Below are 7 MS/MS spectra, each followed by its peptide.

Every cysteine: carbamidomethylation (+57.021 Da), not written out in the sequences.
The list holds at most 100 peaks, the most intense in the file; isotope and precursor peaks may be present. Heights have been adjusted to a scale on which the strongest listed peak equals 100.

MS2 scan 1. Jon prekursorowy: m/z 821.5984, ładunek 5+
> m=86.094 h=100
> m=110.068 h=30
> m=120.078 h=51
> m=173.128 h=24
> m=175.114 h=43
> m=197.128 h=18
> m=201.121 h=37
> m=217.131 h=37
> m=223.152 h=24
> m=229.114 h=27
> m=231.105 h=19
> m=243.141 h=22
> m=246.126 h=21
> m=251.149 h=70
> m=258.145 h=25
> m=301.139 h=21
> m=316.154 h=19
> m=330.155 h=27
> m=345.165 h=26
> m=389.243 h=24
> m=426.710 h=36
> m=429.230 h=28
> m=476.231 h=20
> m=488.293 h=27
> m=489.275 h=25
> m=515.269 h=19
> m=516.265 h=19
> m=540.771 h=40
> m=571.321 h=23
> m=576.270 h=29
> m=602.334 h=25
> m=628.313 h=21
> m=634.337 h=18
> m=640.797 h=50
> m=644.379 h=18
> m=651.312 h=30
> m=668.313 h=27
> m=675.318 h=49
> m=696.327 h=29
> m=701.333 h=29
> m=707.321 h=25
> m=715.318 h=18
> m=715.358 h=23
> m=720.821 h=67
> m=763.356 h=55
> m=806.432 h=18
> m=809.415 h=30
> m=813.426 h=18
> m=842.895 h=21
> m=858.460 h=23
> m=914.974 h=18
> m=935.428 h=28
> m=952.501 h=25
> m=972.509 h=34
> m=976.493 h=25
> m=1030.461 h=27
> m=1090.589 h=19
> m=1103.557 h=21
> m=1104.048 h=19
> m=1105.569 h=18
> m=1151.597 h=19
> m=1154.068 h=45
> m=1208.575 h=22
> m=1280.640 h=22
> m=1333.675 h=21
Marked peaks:
  86.094 imm(L/I)
  110.068 imm(H)
  120.078 imm(F)
  223.152 a2
  251.149 b2
  426.710 b7++
  476.231 b8++
  576.270 b10++
  640.797 b11++
  720.821 b12++
  914.974 y15++
  972.509 y16++
  1103.557 y18++
  1154.068 y19++
Peptide call: HLAEYTHVEAECPFLTFDDLLNRLEDLVCDVVDR (prob. 90%)
Calculated mass: 4102.9405 Da
Precursor mass error: +3.7 ppm
Share of listed intensity explained: 31%
Observed mass: 4102.956 Da

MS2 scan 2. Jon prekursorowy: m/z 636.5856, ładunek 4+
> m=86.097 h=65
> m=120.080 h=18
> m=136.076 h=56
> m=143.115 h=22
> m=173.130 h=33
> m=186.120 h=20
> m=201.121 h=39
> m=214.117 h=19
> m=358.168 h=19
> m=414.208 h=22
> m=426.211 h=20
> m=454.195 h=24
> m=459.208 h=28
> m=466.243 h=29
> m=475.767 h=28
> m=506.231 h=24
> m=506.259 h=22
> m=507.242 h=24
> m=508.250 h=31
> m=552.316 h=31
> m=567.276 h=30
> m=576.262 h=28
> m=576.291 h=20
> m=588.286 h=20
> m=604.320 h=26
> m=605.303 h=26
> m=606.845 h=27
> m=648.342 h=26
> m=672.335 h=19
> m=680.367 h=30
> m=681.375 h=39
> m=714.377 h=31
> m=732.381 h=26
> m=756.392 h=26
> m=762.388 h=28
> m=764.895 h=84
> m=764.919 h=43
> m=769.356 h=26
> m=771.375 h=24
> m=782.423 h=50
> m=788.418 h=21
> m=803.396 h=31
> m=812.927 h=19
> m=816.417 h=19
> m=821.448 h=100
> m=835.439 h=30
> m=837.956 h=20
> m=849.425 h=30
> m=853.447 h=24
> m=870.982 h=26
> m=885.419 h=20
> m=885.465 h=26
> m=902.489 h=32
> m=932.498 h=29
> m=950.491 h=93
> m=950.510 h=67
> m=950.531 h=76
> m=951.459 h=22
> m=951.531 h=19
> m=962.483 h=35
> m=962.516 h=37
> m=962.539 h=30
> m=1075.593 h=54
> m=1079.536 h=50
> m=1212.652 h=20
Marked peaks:
  86.097 imm(L/I)
  136.076 imm(Y)
  143.115 a2
  466.243 int. TNHI
  576.291 b5
  648.342 y5
  672.335 b6-NH3
  714.377 y12++
  756.392 y13-NH3++
  762.388 y6
  764.895 y13++
  782.423 b14-H2O++
  803.396 b7
  812.927 y14-NH3++
  821.448 y14++
  849.425 y7
  870.982 y15++
  885.465 b8-NH3
  902.489 b8
  962.483 y8
  1075.593 y9
  1212.652 y10
Peptide call: GLQNYLNVITTNHILSNCELVK (prob. 90%)
Calculated mass: 2542.3214 Da
Precursor mass error: -3.2 ppm
Share of listed intensity explained: 39%
Observed mass: 2542.313 Da

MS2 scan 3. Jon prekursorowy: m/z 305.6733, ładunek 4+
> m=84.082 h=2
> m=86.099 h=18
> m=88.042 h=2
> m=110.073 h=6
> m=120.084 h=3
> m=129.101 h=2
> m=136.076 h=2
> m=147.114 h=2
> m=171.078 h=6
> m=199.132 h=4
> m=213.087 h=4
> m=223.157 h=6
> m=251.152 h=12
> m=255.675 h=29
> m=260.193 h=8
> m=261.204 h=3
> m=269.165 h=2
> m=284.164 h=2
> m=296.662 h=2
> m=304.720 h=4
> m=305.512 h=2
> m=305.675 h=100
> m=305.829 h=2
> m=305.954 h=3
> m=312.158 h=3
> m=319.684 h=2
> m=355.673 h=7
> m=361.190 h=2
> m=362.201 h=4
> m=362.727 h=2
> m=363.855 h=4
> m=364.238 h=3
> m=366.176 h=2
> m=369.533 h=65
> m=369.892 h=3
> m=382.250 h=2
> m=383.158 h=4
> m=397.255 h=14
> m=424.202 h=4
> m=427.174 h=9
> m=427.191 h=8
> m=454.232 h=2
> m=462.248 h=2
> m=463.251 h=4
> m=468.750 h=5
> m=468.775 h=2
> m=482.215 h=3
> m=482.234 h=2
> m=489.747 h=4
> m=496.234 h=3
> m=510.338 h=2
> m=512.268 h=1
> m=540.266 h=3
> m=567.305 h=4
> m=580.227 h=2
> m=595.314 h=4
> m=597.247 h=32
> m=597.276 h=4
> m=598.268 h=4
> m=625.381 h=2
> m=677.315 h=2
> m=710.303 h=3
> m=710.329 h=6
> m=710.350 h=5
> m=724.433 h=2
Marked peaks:
  84.082 imm(K-NH3)
  86.099 imm(L/I)
  110.073 imm(H)
  129.101 y1-H2O
  147.114 y1
  199.132 y3++
  255.675 y4++
  312.158 b5++
  355.673 b6++
  397.255 y3
  468.750 b8++
  510.338 y4
  710.329 b6
Peptide call: TFSRMSLLHK (prob. 90%)
Calculated mass: 1218.6543 Da
Precursor mass error: +8.0 ppm
Share of listed intensity explained: 22%
Observed mass: 1218.664 Da

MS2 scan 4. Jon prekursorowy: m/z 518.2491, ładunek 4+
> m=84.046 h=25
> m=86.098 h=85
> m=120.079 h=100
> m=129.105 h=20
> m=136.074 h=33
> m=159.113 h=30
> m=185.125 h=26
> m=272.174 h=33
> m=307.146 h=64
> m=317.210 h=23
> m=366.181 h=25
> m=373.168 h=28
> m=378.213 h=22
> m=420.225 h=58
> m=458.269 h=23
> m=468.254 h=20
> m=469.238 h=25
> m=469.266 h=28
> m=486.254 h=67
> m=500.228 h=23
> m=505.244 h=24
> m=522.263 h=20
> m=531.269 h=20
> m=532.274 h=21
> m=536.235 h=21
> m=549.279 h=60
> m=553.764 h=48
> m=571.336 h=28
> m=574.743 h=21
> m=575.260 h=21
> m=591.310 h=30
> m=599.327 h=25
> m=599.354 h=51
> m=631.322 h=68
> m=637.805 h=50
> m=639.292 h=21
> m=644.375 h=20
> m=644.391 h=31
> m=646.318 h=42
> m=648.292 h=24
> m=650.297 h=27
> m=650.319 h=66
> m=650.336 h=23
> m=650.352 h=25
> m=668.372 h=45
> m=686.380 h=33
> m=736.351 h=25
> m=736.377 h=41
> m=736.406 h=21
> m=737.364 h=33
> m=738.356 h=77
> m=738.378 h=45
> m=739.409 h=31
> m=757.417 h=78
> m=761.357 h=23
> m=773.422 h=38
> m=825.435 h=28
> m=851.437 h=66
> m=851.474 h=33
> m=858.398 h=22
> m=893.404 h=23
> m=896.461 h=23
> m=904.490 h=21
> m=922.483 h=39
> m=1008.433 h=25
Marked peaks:
  84.046 imm(E-H2O)
  86.098 imm(L/I)
  120.079 imm(F)
  307.146 y2
  373.168 b3
  420.225 y3
  468.254 b4-H2O
  469.238 b4-NH3
  486.254 b4
  531.269 y4-H2O
  549.279 y4
  574.743 y10-H2O++
  637.805 b12-H2O++
  648.292 y11-H2O++
  650.319 y5
  668.372 b6-H2O
  686.380 b6
  739.409 b7-H2O
  757.417 b7
  761.357 b14++
  893.404 y7
  904.490 b8
  1008.433 y8
Peptide call: KEDLISAFGTDDQTEICK (prob. 99%)
Calculated mass: 2068.9623 Da
Precursor mass error: +2.4 ppm
Share of listed intensity explained: 43%
Observed mass: 2068.967 Da

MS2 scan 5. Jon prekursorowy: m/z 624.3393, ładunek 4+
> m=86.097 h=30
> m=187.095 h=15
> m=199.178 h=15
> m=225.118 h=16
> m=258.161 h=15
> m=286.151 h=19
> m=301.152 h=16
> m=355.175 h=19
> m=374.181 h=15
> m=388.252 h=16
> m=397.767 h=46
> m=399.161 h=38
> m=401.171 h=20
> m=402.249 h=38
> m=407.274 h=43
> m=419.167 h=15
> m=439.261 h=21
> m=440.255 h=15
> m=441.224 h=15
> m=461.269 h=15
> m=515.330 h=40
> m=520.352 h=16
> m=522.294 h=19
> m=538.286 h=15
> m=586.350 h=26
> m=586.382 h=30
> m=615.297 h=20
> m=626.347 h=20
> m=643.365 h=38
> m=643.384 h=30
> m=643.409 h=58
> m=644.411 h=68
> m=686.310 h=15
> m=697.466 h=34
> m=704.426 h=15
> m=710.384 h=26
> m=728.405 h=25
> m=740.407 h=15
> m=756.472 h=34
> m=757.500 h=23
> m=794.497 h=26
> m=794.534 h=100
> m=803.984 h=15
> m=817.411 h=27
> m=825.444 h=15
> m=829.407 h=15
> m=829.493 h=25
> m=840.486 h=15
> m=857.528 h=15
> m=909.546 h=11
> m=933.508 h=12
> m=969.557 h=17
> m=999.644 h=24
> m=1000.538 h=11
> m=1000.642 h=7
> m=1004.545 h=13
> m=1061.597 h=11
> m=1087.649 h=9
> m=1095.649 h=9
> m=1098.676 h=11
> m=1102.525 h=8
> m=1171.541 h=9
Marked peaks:
  86.097 imm(L/I)
  388.252 y3
  397.767 y7++
  401.171 b4-H2O
  686.310 b6-H2O
  697.466 y6
  817.411 b7
  909.546 y8
  1102.525 b10
Peptide call: TTSEVWLIDGLSPWDPPVLIQK (prob. 90%)
Calculated mass: 2493.3155 Da
Precursor mass error: +5.0 ppm
Share of listed intensity explained: 15%
Observed mass: 2493.328 Da

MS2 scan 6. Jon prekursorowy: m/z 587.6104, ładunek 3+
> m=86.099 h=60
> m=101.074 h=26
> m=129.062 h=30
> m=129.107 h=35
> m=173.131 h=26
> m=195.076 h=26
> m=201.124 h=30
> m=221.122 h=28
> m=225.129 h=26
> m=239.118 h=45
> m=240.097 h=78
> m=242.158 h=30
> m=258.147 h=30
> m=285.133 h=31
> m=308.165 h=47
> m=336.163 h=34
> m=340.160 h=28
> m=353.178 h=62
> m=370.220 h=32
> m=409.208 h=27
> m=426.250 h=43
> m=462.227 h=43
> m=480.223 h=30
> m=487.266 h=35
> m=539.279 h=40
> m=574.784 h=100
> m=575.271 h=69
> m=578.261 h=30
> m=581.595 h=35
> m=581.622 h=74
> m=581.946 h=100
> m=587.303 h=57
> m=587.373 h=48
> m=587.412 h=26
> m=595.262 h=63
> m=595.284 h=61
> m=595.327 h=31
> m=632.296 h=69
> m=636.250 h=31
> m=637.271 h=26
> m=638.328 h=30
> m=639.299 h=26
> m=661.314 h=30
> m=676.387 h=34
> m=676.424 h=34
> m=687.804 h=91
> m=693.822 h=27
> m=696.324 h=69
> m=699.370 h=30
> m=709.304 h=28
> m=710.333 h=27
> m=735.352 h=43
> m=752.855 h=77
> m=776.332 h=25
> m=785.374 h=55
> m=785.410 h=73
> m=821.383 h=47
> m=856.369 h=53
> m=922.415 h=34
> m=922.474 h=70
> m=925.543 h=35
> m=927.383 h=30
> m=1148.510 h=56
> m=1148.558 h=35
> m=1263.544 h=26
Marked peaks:
  86.099 imm(L/I)
  239.118 b2-H2O
  240.097 b2-NH3
  258.147 y2-H2O
  353.178 b3-NH3
  480.223 b8-NH3++
  574.784 y9++
  581.622 p-H2O+++
  581.946 p-NH3+++
  595.284 b5-H2O
  632.296 y10++
  638.328 y5
  687.804 y11-NH3++
  696.324 y11++
  710.333 b6
  752.855 y12++
  785.374 y6
  821.383 b7-H2O
  1148.558 y9
  1263.544 y10
Peptide call: QQLQDPEHFTNFEK (prob. 90%)
Calculated mass: 1759.8166 Da
Precursor mass error: -4.1 ppm
Share of listed intensity explained: 41%
Observed mass: 1759.809 Da

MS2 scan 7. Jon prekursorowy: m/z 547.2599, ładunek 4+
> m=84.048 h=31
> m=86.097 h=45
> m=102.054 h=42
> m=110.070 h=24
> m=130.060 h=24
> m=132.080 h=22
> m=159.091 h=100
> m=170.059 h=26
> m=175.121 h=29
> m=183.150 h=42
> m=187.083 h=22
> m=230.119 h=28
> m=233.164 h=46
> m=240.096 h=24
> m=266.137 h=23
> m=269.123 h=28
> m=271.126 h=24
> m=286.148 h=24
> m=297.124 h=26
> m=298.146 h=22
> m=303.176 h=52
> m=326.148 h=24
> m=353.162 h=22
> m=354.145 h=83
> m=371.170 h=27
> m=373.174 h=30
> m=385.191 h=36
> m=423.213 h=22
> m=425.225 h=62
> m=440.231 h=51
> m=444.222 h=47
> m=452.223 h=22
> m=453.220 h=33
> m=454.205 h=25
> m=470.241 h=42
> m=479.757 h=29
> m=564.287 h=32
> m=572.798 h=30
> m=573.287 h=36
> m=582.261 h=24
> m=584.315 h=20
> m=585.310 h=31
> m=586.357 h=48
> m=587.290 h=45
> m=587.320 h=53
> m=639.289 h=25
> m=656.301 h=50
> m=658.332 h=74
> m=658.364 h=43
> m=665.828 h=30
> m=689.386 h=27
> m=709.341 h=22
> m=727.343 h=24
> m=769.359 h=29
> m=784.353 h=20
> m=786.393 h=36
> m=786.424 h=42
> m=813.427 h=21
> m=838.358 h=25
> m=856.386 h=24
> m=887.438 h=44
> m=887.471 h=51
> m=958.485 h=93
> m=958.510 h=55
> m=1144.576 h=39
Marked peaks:
  102.054 imm(E)
  110.070 imm(H)
  159.091 imm(W)
  175.121 y1
  240.096 b3-NH3
  286.148 y2-NH3
  297.124 b4-NH3
  303.176 y2
  353.162 b5-H2O
  354.145 b5-NH3
  371.170 b5
  385.191 y6-NH3++
  423.213 y3-NH3
  440.231 y3
  444.222 y7++
  452.223 b6-H2O
  470.241 b6
  572.798 y9++
  582.261 b7-NH3
  656.301 b8
  658.332 y5
  665.828 y10++
  709.341 b9-H2O
  727.343 b9
  769.359 y6-NH3
  786.393 y6
  838.358 b10-H2O
  856.386 b10
  887.438 y7
  958.485 y8
  1144.576 y9
Peptide call: QGAGGVEGAEWWATQAFHQR (prob. 99%)
Calculated mass: 2185.0089 Da
Precursor mass error: +0.7 ppm
Share of listed intensity explained: 52%
Observed mass: 2185.010 Da

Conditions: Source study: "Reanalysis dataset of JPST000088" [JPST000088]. The analysed material came from Homo sapiens. Raw data were re-searched with three search engines and a combined score under target-decoy FDR control. Runs are repeated analyses of the same fibroblast line, with no experimental groups. The digesting enzyme was trypsin. The mass spectrometer was TripleTOF 5600.